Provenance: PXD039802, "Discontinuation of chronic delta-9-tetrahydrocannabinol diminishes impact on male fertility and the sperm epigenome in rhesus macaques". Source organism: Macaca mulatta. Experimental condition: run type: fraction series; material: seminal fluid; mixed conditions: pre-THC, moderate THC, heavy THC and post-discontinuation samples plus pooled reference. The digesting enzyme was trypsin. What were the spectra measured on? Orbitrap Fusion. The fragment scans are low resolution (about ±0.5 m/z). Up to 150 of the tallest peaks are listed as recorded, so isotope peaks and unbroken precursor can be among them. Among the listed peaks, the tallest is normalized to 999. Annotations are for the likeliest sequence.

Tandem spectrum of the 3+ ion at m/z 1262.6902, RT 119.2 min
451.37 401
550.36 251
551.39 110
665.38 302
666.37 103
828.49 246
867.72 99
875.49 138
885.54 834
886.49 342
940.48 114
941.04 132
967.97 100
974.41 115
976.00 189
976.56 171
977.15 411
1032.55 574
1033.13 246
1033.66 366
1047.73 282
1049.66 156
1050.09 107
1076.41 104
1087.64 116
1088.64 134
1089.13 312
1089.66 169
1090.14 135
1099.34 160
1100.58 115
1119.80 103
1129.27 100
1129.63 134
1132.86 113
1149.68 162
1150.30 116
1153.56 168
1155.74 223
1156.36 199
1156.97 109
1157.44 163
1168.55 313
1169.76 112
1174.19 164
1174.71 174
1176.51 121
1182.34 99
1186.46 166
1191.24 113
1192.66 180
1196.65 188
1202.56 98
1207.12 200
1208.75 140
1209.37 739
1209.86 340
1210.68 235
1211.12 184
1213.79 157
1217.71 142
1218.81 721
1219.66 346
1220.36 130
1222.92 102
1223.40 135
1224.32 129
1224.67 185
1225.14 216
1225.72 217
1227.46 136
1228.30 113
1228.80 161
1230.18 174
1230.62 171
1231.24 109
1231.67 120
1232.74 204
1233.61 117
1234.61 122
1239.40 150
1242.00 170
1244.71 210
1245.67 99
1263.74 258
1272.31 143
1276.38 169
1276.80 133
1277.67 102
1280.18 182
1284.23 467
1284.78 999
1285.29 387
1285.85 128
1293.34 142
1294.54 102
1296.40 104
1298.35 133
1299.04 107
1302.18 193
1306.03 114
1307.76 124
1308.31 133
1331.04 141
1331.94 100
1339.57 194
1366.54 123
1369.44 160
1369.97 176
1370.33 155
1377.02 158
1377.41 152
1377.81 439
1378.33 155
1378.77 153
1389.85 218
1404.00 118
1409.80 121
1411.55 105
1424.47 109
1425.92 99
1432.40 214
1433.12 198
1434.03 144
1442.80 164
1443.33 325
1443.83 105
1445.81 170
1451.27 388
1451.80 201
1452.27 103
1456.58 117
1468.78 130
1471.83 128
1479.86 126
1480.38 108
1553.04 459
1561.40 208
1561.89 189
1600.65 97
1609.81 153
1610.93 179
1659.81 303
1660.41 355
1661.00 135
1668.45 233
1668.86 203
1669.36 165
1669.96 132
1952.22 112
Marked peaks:
| m/z | ion |
|---|---|
| 451.37 | y1 |
| 550.36 | y2 |
| 665.38 | y3 |
| 828.49 | y4 |
| 885.54 | y5 |
| 1032.55 | y6 |
| 1218.81 | y7 |
| 1445.81 | y9 |
| 1182.34 | y18²⁺ |
| 1232.74 | y19²⁺ |
| 941.04 | b17²⁺ |
| 976.56 | b18²⁺ |
| 1033.13 | b19²⁺ |
| 1089.66 | b20²⁺ |
| 1284.78 | b23²⁺ |
| 1377.81 | b24²⁺ |
| 1451.27 | b25²⁺ |
| 1479.86 | b26²⁺ |
| 1561.40 | b27²⁺ |
| 666.37 | y3 isotope |
| 886.49 | y5 isotope |
| 1219.66 | y7 isotope |
Proposed peptide: [TMTpro]-M[Oxidation]VVGASGGTQ[Deamidated]ITTATALAIIYNLWFGYDVK[TMTpro] [55%]; alternatively [TMTpro]-M[Oxidation]VVGASGGTQITTATALAIIYNLWFGYDVK[TMTpro] picked at isotope +1 [15%]
The extra dalton could be deamidation or an isotope peak.
Precursor neutral mass: 3785.049 Da